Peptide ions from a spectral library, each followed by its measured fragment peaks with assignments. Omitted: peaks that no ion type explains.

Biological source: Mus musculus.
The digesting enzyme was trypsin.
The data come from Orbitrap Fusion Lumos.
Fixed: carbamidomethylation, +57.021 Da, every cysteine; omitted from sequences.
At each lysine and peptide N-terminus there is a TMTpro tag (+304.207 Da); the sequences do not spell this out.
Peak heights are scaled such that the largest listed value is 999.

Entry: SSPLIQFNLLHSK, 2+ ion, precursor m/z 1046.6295
110.071 324 Imm-H
305.218 608 cleaved tag
392.253 301 b1
451.323 561 y1
479.281 626 b2
538.355 622 y2
675.418 999 y3
689.417 610 b4
802.505 681 b5
1191.675 381 b8
Certainty: confident

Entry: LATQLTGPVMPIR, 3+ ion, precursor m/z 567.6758
101.071 386 Imm-Q
155.082 298 int(GP)
158.093 58 y1-NH3
169.134 376 int(PV-CO)
175.120 364 y1
183.150 133 int(PI-CO)
197.129 280 int(PV)
211.145 100 int(PI)
254.151 175 int(GPV)
271.178 53 y2-NH3
305.216 163 cleaved tag
328.169 52 int(PVM)
355.201 48 int(TGPV)
356.716 59 y6^2+
368.231 439 y3-NH3
385.257 464 y3
390.305 177 a1
418.301 915 b1
489.338 994 b2
499.272 139 y4-NH3
516.298 569 y4
572.375 611 b3-H2O
590.386 623 b3
615.367 387 y5
690.451 139 a4
700.434 253 b4-H2O
712.420 816 y6
718.444 973 b4
769.442 999 y7
831.533 102 b5
870.491 706 y8
965.559 60 y9-H2O
983.579 204 y9
Certainty: confident